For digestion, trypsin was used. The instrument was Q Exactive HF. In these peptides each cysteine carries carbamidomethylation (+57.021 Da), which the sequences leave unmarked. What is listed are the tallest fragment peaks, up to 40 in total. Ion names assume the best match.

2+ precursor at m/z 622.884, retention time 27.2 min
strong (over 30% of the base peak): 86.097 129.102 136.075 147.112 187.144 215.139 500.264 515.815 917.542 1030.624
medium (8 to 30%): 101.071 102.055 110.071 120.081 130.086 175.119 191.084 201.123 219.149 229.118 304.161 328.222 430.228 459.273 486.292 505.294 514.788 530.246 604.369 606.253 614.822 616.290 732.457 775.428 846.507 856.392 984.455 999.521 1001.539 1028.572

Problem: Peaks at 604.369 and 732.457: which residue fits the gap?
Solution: The match is lysine (K): gap 128.088, residue mass 128.095.

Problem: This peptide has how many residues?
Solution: The peptide has 12 residues.

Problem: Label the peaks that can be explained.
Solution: 147.112 y1 +K, 505.294 y5, 604.369 y6 +V, 732.457 y7 +K, 846.507 y8 +N, 917.542 y9 +A, 459.273 y9 2+, 1030.624 y10 +I, 515.815 y10 2+, 215.139 b2 +TI, 328.222 b3 +I, 129.102 y1-H2O, 130.086 y1-NH3, 187.144 a2, 201.123 internal VT, 86.097 Imm-L/I

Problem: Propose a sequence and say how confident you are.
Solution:
#1 TIIANKVTGTVK (99%)